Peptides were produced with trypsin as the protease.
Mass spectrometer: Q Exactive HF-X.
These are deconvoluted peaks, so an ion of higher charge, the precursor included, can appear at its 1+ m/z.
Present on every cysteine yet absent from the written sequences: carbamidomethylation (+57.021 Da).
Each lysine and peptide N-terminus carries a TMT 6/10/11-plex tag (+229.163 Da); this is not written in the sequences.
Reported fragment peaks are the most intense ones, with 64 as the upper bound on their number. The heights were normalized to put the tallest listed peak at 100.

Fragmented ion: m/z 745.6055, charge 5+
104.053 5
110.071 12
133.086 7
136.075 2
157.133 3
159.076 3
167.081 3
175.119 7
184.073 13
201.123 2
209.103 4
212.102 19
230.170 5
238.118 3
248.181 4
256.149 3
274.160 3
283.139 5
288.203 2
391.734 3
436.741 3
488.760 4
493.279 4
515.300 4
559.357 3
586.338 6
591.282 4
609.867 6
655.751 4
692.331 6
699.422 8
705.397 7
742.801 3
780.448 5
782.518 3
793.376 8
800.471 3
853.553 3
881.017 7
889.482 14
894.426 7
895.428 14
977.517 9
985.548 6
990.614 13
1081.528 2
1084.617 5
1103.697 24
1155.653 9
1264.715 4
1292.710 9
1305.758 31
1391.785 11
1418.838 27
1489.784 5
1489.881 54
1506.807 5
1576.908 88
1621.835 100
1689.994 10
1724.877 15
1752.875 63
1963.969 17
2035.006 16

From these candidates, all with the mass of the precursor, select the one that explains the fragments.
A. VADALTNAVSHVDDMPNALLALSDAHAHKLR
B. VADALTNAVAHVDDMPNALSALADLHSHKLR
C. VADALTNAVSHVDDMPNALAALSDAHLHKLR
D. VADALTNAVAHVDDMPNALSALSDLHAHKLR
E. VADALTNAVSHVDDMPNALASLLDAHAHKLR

The answer is D, VADALTNAVAHVDDMPNALSALSDLHAHKLR. Matched b and y ions by option: 11 for A, 23 for B, 14 for C, 27 for D and 12 for E.

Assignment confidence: 0.99
Fragment ions:
1621.84: b14
1576.91: y12
1752.88: b15
1489.88: y11
1305.76: y9
1418.84: y10
1103.70: y7
212.10: internal-PN
1963.97: b17
2035.01: b18
1724.88: a15
990.61: y6
110.07: immonium H
1391.79: b12
1689.99: y13
1292.71: b11
1155.65: b10
699.42: b5
175.12: y1
881.02: y14^2
609.87: y8^2
985.55: b8
586.34: b4
283.14: internal-PNA
1506.81: b13
1489.78: b13-17
1084.62: b9
104.05: immonium M
780.45: y12-17^2
230.17: tag ion
515.30: b3
1264.72: a11
209.10: internal-AH
800.47: b6
853.55: y5
159.08: internal-SA
782.52: y4
201.12: internal-LS
288.20: y2